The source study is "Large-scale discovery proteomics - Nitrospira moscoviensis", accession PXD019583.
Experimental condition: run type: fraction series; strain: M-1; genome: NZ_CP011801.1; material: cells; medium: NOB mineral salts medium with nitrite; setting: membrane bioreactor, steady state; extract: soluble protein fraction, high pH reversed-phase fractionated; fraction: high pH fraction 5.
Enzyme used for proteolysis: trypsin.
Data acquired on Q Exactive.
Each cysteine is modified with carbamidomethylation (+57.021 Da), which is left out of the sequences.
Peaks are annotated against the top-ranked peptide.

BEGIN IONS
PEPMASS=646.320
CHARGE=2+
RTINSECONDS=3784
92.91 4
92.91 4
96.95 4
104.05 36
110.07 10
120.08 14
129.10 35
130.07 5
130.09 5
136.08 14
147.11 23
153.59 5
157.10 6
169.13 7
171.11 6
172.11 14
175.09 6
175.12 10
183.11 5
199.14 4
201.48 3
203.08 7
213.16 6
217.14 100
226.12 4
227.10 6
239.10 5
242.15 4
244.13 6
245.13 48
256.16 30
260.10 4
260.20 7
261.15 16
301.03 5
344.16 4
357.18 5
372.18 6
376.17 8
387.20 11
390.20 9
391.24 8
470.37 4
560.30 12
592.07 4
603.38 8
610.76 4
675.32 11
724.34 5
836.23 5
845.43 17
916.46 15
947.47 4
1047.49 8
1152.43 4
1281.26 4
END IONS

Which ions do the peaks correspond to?
y1 +K = 147.11, y2 +N = 261.15, y3 +E = 390.20, y5 +GI = 560.30, y6 +D = 675.32, y8 +GL = 845.43, y9 +A = 916.46, y10 +M = 1047.49, b2 +ML = 245.13, b3 +M = 376.17, y1-H2O = 129.10, y1-NH3 = 130.09, y2-NH3 = 244.13, y3-H2O = 372.18, a2 = 217.14, int(GL) = 171.11, int(MA-CO) = 175.09, int(MA) = 203.08, int(AGL) = 242.15, int(MAG) = 260.10, int(IEN) = 357.18, M immonium = 104.05

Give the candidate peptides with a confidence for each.
MLMAGLDGIENK - very strong

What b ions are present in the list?
b2 and b3.

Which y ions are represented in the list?
y1, y2, y3, y5, y6, y8, y9 and y10.

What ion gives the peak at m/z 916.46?
The peak at m/z 916.46 is y9: the last 9 residues (AGLDGIENK), charge 1+.

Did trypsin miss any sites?
The peptide contains none.